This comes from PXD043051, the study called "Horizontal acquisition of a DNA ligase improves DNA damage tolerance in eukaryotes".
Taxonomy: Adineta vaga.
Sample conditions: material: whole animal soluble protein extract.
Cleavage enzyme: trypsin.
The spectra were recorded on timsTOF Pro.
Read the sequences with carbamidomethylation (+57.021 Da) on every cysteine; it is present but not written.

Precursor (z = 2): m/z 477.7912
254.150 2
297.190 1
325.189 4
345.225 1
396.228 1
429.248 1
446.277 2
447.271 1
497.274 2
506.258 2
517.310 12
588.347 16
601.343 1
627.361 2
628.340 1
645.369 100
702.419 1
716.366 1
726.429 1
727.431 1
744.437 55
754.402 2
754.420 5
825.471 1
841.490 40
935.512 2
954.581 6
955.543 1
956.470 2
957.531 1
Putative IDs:
1) IPVGAATLGR [0.99]
Monoisotopic mass: 953.5658 Da | Precursor error: +2.1 ppm | Cleavages seen: 7 of 9 | Neutral mass: 953.568 Da | Order not fixed by the main ion series: L8-R10
Fragment annotation: 645.37 -> y7; 744.44 -> y8; 841.49 -> y9; 588.35 -> y6; 517.31 -> y5; 954.58 -> p; 325.19 -> internal-PVGA; 254.15 -> internal-PVG; 627.36 -> y7-H2O; 446.28 -> y4; 497.27 -> internal-PVGAAT; 726.43 -> y8-H2O; 345.23 -> y3; 628.34 -> y7-NH3; 429.25 -> y4-NH3; 396.23 -> internal-PVGAA